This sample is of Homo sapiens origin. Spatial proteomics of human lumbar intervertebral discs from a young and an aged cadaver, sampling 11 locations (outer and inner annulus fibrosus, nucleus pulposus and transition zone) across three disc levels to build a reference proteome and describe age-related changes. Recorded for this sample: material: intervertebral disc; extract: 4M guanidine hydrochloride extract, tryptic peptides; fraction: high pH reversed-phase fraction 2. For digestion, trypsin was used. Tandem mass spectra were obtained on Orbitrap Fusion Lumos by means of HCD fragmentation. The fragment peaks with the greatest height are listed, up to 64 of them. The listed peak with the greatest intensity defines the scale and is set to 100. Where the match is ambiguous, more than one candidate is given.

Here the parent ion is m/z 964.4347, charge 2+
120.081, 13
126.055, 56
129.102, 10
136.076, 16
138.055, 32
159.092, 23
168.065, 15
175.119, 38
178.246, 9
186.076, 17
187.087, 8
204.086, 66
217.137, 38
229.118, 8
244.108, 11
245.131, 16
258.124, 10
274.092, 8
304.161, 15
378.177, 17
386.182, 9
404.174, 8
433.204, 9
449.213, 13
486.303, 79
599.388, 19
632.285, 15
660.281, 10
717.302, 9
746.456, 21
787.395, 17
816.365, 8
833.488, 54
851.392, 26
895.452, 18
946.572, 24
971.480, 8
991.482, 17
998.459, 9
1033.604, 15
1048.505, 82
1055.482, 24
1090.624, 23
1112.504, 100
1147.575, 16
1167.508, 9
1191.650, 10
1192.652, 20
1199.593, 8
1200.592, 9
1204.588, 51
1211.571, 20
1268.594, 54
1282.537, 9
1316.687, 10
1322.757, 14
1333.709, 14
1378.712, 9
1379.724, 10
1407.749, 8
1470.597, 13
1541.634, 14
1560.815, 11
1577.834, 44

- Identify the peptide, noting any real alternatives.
  LDMGGWGVGGFGTM[+15.9949]LEER [very strong, 99%]

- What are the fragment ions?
  1112.504 -> y_10, 1048.505 -> y_10-CH4SO, 1268.594 -> y_12, 1204.588 -> y_12-CH4SO, 175.119 -> y_1, 851.392 -> y_7, 1055.482 -> y_9, 159.092 -> imm W, 1211.571 -> y_11, 991.482 -> y_9-CH4SO, 787.395 -> y_7-CH4SO, 1147.575 -> y_11-CH4SO, 304.161 -> y_2, 632.285 -> a_6, 120.081 -> imm F, 660.281 -> b_6, 998.459 -> y_8, 717.302 -> b_7, 433.204 -> y_3, 229.118 -> b_2, 816.365 -> b_8